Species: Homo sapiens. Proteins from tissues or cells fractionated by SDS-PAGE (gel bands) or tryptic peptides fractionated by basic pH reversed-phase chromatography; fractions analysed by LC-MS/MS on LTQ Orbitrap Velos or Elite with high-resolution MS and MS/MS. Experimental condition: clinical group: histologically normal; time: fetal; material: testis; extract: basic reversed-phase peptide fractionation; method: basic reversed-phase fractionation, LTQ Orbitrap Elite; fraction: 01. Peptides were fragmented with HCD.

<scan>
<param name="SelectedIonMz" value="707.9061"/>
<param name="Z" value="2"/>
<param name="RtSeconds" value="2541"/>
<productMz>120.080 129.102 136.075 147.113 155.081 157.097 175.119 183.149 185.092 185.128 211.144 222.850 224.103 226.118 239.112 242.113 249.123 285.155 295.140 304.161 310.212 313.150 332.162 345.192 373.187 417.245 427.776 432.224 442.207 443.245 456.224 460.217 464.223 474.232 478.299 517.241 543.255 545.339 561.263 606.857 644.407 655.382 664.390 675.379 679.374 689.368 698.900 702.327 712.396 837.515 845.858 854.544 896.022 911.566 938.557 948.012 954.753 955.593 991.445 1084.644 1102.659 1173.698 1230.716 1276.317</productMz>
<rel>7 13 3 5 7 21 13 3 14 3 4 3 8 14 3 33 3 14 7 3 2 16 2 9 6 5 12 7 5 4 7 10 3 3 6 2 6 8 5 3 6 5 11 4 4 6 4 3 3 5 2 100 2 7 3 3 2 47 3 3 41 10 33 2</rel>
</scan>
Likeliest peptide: SPGAFTPLVKLER, 99%
Molecular formula: C65H107N17O18; Theoretical neutral mass: 1413.7980 Da; Precursor error: -0.2 ppm; Matched intensity: 84%; From protein: Decorin (DCN, P07585); Position in protein: 121-133; Observed mass: 1413.798 Da; Order not fixed by the main ion series: P7-L8
Labelled peaks: 120.08 immonium F; 155.08 int PG; 157.10 a2; 175.12 y1; 183.15 int PL-CO; 185.09 b2; 211.14 int PL; 224.10 b3-H2O; 226.12 int PGA; 242.11 b3; 249.12 int FT; 285.16 a4; 295.14 b4-H2O; 304.16 y2; 310.21 int PLV; 313.15 b4; 373.19 int PGAF; 417.25 y3; 427.78 y7 2+; 432.22 a5; 442.21 b5-H2O; 460.22 b5; 474.23 int PGAFT; 478.30 y8 2+; 543.26 b6-H2O; 545.34 y4; 561.26 b6; 606.86 y11-H2O 2+; 644.41 y5; 655.38 y12-H2O 2+; 664.39 y12 2+; 698.90 p-H2O 2+; 837.52 y7-NH3; 854.54 y7; 938.56 y8-NH3; 955.59 y8; 1084.64 y9-H2O; 1102.66 y9; 1173.70 y10; 1230.72 y11